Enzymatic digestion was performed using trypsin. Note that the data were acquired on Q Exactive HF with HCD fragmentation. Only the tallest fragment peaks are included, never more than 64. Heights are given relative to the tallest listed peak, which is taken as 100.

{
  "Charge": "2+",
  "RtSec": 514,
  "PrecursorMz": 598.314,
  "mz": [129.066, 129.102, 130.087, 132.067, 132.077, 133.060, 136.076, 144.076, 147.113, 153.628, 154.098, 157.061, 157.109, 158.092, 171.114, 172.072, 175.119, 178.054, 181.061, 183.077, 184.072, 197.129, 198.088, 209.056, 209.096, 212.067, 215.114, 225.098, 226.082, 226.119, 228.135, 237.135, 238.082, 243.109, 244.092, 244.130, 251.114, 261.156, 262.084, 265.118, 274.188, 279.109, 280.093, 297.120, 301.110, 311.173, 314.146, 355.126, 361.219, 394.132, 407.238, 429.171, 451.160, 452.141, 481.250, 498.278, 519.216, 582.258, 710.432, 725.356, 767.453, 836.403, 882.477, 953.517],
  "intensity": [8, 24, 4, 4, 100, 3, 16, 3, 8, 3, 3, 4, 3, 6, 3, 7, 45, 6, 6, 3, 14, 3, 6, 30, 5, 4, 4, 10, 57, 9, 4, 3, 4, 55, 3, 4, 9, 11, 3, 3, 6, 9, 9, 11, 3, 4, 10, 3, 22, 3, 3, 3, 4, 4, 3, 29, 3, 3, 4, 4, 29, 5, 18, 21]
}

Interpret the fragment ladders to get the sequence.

Precursor m/z 598.314, charge 2+, neutral mass 1194.613 Da.

y series read C-terminus first; origin at water plus a proton (19.018):
y1 175.119: +156.101 = R
y2 274.188: +99.069 = V
y3 361.219: +87.031 = S
y4 498.278: +137.059 = H
y6 710.432: +212.154 = tentatively L/I + V, order unknown
y7 767.453: +57.021 = G
y8 882.477: +115.024 = D
y9 953.517: +71.040 = A
Remaining mass between the last y ion and MH+: 242.10 = tentatively N + Q, order unknown

b ladder, starting at 1.007 for a proton, read from the N-terminus:
b2 243.109: +242.102 = tentatively N + Q, order unknown
b3 314.146: +71.037 = A
b4 429.171: +115.025 = D

From these steps alone: <gap 242.102>ADG<gap 212.154>HSVR.

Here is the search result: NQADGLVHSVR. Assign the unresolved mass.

NQ accounts for the 242.102 gap (calc. 242.102).
LV accounts for the 212.154 gap (calc. 212.152).
Peptide mass: 1194.611 Da (calculated).

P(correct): 99%
Explained peaks: b2-NH3 (226.082); b2 (243.109); y1 (175.119); y7 (767.453); y4 (498.278); y3 (361.219); y9 (953.517); y8 (882.477); b3-NH3 (297.120); b3 (314.146); b2-H2O (225.098); y2 (274.188); y1-NH3 (158.092); a2 (215.114); y6 (710.432); y4-NH3 (481.250); y1-H2O (157.109); VH internal (237.135); ADG internal (244.092); GL internal (171.114); b4 (429.171); GLVH internal (407.238)